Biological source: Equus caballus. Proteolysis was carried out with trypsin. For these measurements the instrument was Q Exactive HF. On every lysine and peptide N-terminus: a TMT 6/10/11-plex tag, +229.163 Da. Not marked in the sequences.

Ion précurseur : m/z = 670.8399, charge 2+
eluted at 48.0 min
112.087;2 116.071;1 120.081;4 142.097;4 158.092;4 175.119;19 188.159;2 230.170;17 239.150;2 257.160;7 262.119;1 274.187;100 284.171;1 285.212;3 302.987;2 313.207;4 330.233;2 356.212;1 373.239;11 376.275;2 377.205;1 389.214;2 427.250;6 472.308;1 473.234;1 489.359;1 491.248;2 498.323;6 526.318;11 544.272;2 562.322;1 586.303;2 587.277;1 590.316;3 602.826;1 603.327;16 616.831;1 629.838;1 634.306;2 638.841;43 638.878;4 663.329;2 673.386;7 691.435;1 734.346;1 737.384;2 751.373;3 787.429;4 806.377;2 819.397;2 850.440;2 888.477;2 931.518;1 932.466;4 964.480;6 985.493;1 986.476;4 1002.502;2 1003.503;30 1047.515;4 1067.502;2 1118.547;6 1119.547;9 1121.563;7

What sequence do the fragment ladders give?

Precursor record: m/z 670.8399 | charge 2+ | neutral mass 1339.665 Da.

With water plus a proton (19.018) as the starting point, the y ladder from the C-terminus reads:
y1 175.119: +156.101 = R
y2 274.187: +99.068 = V
y3 389.214: +115.027 = D
y ion 751.373: +362.159 = unidentified residues
y ion 850.440: +99.067 = V
y ion 964.480: +114.040 = N
Between the last y ion and the whole peptide (MH+): 376.19 = M(+15.99) with the terminal +229.16

b series (read from the N-terminus; start 1.007, a proton):
b1 377.205: +376.198 = M(+15.99) with the terminal +229.16
b2 491.248: +114.043 = N
b3 590.316: +99.068 = V
b4 737.384: +147.068 = F
b ion 1067.502: +330.118 = unidentified residues
MH+ - H2O - last b ion: 255.16 = a gap, perhaps R + V

b 737.384 plus y 389.214 differs from the neutral mass plus two protons by 215.08 = a gap, perhaps N + T, or Q + S

That gives M(+15.99)NVF{215.08}DVR; these steps do not settle the rest.

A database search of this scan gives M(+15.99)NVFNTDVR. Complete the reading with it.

215.08 = NT (calculated 215.091)
The peptide's calculated mass is 1339.676 Da.

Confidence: firm, 99%
Peaks accounted for: 175.119: y1; 274.187: y2; 389.214: y3; 751.373: y6; 850.440: y7; 964.480: y8; 377.205: b1; 491.248: b2; 590.316: b3; 737.384: b4; 1067.502: b7; 158.092: y1-NH3; 257.160: y2-NH3; 587.277: y5-NH3; 734.346: y6-NH3; 427.250: b2-CH4SO; 473.234: b2-H2O; 526.318: b3-CH4SO; 673.386: b4-CH4SO; 787.429: b5-CH4SO; 888.477: b6-CH4SO; 1003.503: b7-CH4SO; 562.322: a3; 638.841: parent-CH4SO 2+; 262.119: internal FN; 112.087: immonium R-NH3; 120.081: immonium F; 230.170: cleaved tag